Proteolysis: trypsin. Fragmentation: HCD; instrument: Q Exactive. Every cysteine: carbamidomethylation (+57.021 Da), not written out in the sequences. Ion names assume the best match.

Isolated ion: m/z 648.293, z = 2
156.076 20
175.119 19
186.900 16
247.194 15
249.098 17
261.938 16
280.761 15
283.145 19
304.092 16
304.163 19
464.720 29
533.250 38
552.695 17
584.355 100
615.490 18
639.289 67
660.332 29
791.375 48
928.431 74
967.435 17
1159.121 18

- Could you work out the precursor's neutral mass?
  By the relation M = (m/z − 1.00728) × 2, M is 1294.571 Da.

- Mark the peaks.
  928.43 y(7) | 639.29 precursor-H2O++ | 791.38 y(6) | 533.25 y(8)++ | 464.72 y(7)++ | 660.33 y(5) | 175.12 y(1) | 304.16 y(2)

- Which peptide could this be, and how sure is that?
  ETHHMINEER, secure, 99%